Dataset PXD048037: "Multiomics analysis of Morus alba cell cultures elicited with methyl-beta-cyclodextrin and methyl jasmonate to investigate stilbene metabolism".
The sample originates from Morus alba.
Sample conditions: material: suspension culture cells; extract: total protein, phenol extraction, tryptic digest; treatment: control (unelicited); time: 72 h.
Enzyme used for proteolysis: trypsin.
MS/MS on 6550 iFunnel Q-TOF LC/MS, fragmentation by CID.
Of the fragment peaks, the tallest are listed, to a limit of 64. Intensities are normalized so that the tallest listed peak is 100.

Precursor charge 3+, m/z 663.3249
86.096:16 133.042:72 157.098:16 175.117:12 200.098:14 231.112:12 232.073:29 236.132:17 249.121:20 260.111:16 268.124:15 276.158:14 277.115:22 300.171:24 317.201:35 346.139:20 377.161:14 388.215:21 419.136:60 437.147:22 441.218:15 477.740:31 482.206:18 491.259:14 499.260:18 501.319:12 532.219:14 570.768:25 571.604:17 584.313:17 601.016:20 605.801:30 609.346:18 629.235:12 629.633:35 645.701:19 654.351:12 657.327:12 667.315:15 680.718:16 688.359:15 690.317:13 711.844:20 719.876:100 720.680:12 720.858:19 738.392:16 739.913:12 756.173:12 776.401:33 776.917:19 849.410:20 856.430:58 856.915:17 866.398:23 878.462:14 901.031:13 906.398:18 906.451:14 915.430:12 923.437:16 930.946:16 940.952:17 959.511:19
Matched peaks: 175.117 = y1; 501.319 = y5; 477.740 = y9++; 605.801 = y12++; 719.876 = y14++; 776.401 = y15++; 856.430 = y16++; 277.115 = b2; 437.147 = b3; 300.171 = y3-NH3; 419.136 = b3-H2O; 532.219 = b4-H2O; 249.121 = a2; 657.327 = prec-H2O+++; 86.096 = imm. L/I; 133.042 = imm. C(cam)
Candidates:
1. EFC(cam)LDLANAGC(cam)HVIAAAR (90%)
Modified residues: carbamidomethylation on C3 and carbamidomethylation on C11
Formula: C84H134N26O26S2
Calculated mass: 1986.9404 Da
Error: +6.3 ppm
Share of listed intensity explained: 39%
Backbone bonds with an ion: 7 of 17
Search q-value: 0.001
Protein match: 3-oxoacyl-[acyl-carrier-protein] reductase FabG (L484_014679, W9SM73)
Location: 29-46
Order not fixed by the main ion series: E1-F2, D5-L6, A7-A9, G10-V13, I14-A17